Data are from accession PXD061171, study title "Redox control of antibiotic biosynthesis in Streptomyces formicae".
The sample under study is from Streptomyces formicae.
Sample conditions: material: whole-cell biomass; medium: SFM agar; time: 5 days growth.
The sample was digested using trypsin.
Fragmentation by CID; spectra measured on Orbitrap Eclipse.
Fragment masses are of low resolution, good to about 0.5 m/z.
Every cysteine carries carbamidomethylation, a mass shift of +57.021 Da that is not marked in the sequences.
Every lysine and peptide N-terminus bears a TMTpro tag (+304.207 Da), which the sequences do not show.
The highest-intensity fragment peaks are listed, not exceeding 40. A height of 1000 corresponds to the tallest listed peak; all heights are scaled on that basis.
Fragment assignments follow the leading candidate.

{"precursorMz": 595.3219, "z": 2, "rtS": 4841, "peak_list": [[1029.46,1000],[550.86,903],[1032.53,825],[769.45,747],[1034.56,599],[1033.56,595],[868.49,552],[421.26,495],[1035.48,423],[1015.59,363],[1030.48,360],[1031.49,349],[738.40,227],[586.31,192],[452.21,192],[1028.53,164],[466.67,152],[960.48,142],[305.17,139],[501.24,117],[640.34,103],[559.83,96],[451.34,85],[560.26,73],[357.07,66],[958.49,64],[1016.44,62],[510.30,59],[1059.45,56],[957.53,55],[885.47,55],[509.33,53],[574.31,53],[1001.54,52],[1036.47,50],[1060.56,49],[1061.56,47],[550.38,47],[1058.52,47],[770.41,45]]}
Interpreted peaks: 421.26 (y_3 +VFR); 550.38 (y_4 +E); 738.40 (y_6 +GM); 452.21 (b_1 +F); 509.33 (b_2 +G); 640.34 (b_3 +M); 769.45 (b_4 +E); 868.49 (b_5 +V); 1015.59 (b_6 +F); 305.17 (y_2-NH3); 586.31 (p-H2O^2); 770.41 (b_4 isotope); 1016.44 (b_6 isotope)
Call: FGMEVFR [99%]
Modifications: only the fixed ones
Calculated monoisotopic mass: 1188.6286 Da
Error: +0.5 ppm
Matched intensity: 33%
Bonds covered: 6 of 6
Protein match: NADH-quinone oxidoreductase subunit B (nuoB, A0ABY3WDN0)
Species: Streptomyces formicae
Order not shown by the fragments: none